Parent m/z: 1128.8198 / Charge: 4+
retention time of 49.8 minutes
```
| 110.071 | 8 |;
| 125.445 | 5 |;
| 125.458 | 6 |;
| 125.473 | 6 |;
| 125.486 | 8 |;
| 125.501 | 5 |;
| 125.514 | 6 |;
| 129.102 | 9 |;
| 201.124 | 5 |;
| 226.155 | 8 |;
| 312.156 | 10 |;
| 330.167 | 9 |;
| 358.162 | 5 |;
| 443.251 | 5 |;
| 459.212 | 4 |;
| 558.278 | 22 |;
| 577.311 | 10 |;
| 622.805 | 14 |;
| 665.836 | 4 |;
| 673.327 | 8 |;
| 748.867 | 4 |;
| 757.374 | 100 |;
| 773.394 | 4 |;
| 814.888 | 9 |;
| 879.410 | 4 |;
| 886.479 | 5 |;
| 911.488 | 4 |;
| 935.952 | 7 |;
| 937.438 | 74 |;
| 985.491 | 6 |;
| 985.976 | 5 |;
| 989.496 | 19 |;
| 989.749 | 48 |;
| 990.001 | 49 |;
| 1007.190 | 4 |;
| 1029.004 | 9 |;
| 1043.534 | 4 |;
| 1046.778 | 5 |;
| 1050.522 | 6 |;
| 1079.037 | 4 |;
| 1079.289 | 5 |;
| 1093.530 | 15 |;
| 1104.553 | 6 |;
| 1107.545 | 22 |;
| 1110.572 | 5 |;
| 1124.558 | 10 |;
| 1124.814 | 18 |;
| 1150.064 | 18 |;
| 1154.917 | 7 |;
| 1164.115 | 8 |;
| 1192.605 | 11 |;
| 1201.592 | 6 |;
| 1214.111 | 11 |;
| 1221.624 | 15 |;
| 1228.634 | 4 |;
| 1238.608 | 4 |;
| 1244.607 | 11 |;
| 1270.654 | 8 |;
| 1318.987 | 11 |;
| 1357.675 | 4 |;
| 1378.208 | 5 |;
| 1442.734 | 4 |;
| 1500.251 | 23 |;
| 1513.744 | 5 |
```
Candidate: VTELDPKQQAGYLADEDVLKIESVLEDPATHGIPSWMFNR (0.99)
Formula: C201H311N51O65S | Theoretical neutral mass: 4511.2319 Da | Precursor error: +4.0 ppm | Intensity explained: 70% | Protein: Small ribosomal subunit protein uS13 (rps13, Q6LXN1) | Location: 44-83 | Taxon: Methanococcus maripaludis | Neutral mass: 4511.250 Da
Peak labels: 110.071 is imm(H) | 201.124 is b2 | 226.155 is int(PK) | 312.156 is b3-H2O | 330.167 is b3 | 358.162 is int(ELD) | 443.251 is b4 | 459.212 is int(TELD) | 558.278 is b5 | 577.311 is int(PATHGI) | 622.805 is y10²⁺ | 665.836 is b12²⁺ | 673.327 is y11²⁺ | 748.867 is y13-NH3²⁺ | 757.374 is y13²⁺ | 814.888 is y14²⁺ | 879.410 is y15²⁺ | 911.488 is b8 | 935.952 is y16²⁺ | 937.438 is y7 | 985.491 is y17²⁺ | 1029.004 is y18²⁺ | 1043.534 is b19²⁺ | 1050.522 is y8 | 1093.530 is y19²⁺ | 1107.545 is y9 | 1110.572 is b10 | 1124.558 is precursor-NH3⁴⁺ | 1124.814 is precursor-NH3⁴⁺ 13C | 1150.064 is y20²⁺ | 1154.917 is b32³⁺ | 1164.115 is b21²⁺ | 1192.605 is b33³⁺ | 1214.111 is y21²⁺ | 1228.634 is b22²⁺ | 1244.607 is y10 | 1270.654 is y22²⁺ | 1318.987 is y35³⁺ | 1442.734 is b26²⁺ | 1500.251 is b27²⁺ | 1513.744 is y13

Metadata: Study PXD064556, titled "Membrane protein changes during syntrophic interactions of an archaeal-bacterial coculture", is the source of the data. Organisms in this study: Nitratidesulfovibrio vulgaris str. Hildenborough and Methanococcus maripaludis S2. The peptides come from proteins digested with trypsin. Precursors were fragmented using HCD; instrument: Orbitrap Exploris 480.